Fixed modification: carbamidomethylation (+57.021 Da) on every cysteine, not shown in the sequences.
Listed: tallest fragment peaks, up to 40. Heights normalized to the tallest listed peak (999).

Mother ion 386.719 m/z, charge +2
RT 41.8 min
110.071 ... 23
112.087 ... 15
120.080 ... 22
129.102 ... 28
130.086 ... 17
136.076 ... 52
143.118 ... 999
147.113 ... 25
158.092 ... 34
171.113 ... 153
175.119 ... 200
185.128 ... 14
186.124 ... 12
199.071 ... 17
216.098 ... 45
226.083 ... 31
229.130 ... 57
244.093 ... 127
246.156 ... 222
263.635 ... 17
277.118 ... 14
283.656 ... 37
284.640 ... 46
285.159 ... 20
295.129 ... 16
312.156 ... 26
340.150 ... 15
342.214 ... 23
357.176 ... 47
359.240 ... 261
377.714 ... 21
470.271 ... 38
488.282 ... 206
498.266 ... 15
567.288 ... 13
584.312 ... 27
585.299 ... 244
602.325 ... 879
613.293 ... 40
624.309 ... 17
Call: GLNEIAR (95%)
PTMs: none; Molecular formula: C32H57N11O11; Calculated mass: 771.4239 Da; Explained intensity: 89%; Backbone bonds with an ion: 5 of 6; Protein: Leucine--tRNA ligase (leuS, A0A857DHK9); Location: 290-296; Taxon: Dehalobacter restrictus; Residues whose order the peaks leave open: G1-L2
Fragment assignments: a2 at 143.118 | y5 at 602.325 | y3 at 359.240 | y5-NH3 at 585.299 | y2 at 246.156 | y4 at 488.282 | y1 at 175.119 | b2 at 171.113 | NE internal at 244.093 | y2-NH3 at 229.130 | LNE internal at 357.176 | NE-CO internal at 216.098 | y4-H2O at 470.271 | y1-NH3 at 158.092 | NE-H2O internal at 226.083 | y5-H2O at 584.312 | y3-NH3 at 342.214 | prec-H2O²⁺ at 377.714 | b3 at 285.159 | imm. R-NH3 at 112.087 | IA internal at 185.128

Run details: The sample analysed here came from Dehalobacter restrictus. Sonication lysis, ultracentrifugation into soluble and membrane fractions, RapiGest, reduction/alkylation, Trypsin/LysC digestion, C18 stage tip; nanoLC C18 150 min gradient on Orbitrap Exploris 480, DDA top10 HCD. Proteins were proteolysed with trypsin. Spectra were recorded on Orbitrap Exploris 480 using HCD fragmentation.